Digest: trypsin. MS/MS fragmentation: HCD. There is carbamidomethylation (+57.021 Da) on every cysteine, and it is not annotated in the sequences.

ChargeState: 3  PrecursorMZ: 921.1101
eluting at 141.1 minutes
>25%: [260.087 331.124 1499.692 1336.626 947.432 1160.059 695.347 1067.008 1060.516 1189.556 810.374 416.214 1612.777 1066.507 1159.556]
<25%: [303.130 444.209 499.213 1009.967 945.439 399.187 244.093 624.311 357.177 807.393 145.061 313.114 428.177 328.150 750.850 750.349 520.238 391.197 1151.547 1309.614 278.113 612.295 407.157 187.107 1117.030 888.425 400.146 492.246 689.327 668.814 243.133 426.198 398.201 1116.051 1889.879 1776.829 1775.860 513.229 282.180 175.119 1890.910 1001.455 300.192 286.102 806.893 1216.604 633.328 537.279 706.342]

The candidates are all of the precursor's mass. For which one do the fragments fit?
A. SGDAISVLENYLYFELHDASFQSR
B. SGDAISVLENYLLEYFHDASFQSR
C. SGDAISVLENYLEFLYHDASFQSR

Result: A, SGDAISVLENYLYFELHDASFQSR.

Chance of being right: 99%
Fragment ions:
175.119,y1
537.279,y4
624.311,y5
695.347,y6
810.374,y7
947.432,y8
1060.516,y9
1189.556,y10
1336.626,y11
668.814,y11^2
1499.692,y12
750.349,y12^2
1612.777,y13
806.893,y13^2
888.425,y14^2
1889.879,y15
945.439,y15^2
1009.967,y16^2
1066.507,y17^2
1116.051,y18^2
1159.556,y19^2
145.061,b2
260.087,b3
331.124,b4
444.209,b5
1001.455,y16-17^2
313.114,b4-18
426.198,b5-18
513.229,b6-18
612.295,b7-18
303.130,a4
416.214,a5
187.107,internal SV
243.133,internal LE
244.093,internal EN
278.113,internal NY
282.180,internal ISV-18
300.192,internal ISV
357.177,internal LEN
391.197,internal NYL
407.157,internal ENY
520.238,internal LENY
750.850,y12^2 iso1
807.393,y13^2 iso1
1067.008,y17^2 iso1
1160.059,y19^2 iso1